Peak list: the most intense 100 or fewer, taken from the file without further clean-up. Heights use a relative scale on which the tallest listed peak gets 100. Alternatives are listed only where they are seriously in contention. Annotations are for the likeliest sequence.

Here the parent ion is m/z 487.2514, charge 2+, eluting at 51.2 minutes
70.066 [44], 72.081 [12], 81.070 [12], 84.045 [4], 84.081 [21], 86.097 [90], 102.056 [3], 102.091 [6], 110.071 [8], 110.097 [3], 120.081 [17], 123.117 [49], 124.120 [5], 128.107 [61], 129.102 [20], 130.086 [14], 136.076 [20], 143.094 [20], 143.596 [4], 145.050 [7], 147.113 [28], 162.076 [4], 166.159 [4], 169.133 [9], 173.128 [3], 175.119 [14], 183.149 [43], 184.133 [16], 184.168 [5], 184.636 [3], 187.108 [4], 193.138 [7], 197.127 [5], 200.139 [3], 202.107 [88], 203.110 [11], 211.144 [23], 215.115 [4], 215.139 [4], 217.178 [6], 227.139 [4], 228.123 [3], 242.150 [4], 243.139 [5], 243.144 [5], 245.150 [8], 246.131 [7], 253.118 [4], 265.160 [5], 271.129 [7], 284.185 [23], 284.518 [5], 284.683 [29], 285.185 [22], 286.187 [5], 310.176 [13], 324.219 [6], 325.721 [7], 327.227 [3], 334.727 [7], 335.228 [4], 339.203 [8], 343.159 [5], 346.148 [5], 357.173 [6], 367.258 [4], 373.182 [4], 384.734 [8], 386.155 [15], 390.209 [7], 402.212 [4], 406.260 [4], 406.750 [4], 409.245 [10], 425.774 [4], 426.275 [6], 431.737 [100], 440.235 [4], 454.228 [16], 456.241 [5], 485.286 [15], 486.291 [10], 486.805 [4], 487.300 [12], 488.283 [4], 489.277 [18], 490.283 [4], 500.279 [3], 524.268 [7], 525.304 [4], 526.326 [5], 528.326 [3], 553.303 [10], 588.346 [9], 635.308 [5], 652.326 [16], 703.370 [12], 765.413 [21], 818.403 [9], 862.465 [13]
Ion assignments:
* 175.119 = y(1) +R
* 390.209 = y(3) +NT
* 489.277 = y(4) +V
* 588.346 = y(5) +V
* 703.370 = y(6) +D
* 818.403 = y(7) +D
* 271.129 = b(2) +[Acetyl]-ID
* 386.155 = b(3) +D
* 373.182 = y(3)-NH3
* 253.118 = b(2)-H2O
* 128.107 = a(1)
* 72.081 = immonium V
* 86.097 = immonium L/I
* 490.283 = y(4) M+1
Likeliest peptide: [Acetyl]-IDDVVNTR
Estimated probability: 75%
Alternatives: none
Measured neutral mass: 972.488 Da

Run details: Species sampled: Mus musculus. The sample: strain: C57BL/6; material: jejunum enterocytes. The proteins had been digested by trypsin. The experiment used HCD for fragmentation.